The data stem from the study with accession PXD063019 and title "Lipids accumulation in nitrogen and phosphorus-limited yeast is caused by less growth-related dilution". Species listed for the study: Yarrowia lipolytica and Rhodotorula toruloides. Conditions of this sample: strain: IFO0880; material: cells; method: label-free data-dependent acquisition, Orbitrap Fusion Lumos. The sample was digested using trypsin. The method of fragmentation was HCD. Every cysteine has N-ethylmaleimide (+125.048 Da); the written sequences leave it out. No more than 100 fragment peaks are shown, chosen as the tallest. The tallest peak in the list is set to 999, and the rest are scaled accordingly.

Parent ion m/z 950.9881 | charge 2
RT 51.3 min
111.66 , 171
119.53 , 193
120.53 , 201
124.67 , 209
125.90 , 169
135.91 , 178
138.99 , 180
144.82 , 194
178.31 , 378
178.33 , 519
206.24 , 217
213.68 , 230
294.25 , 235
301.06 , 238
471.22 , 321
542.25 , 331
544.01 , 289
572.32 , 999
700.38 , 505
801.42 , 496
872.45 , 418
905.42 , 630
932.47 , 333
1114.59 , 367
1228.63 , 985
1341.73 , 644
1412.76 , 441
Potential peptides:
  SATGATALNELATQPTQAR, 90%
Calculated mass: 1899.9650 Da; Matched intensity: 44%; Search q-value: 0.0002; Neutral mass: 1899.962 Da
Fragment matches:
  471.22 b6-18
  542.25 b7-18
  572.32 y5
  700.38 y6
  801.42 y7
  1114.59 y10
  1228.63 y11
  1412.76 y13